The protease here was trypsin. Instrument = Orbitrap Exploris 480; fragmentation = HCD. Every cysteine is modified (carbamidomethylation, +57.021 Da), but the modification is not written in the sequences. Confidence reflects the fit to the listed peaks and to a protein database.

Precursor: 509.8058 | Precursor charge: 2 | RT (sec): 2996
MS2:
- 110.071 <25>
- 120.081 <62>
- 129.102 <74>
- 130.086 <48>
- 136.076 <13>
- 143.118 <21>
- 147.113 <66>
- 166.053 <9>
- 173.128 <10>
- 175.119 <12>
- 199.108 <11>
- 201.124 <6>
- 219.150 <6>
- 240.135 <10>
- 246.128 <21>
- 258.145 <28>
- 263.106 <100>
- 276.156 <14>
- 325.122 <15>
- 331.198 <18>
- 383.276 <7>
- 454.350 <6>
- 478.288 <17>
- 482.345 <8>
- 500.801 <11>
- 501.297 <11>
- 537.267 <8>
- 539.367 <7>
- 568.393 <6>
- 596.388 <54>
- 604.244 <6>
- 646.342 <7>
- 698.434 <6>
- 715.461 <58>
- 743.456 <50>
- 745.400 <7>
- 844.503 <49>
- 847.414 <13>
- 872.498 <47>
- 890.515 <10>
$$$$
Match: RLIVGGFEK, confident, 99%
Modifications: none
Formula: C47H79N13O12
Calculated mass: 1017.5971 Da
Cleavages seen: 6 of 8
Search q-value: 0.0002
Protein: Lysine--tRNA ligase (lysS, A0A857DGK2)
Residues: 230-238
Organism: Dehalobacter restrictus
Neutral mass: 1017.597 Da
Order not shown by the fragments: R1-I3
Fragment annotation: 120.08 (F immonium) | 129.10 (y1-H2O) | 130.09 (y1-NH3) | 147.11 (y1) | 258.15 (y2-H2O) | 276.16 (y2) | 383.28 (b3) | 454.35 (a4) | 482.35 (b4) | 500.80 (precursor-H2O++) | 501.30 (precursor-NH3++) | 537.27 (y5) | 539.37 (b5) | 568.39 (a6) | 596.39 (b6) | 715.46 (a7) | 743.46 (b7) | 844.50 (a8) | 872.50 (b8)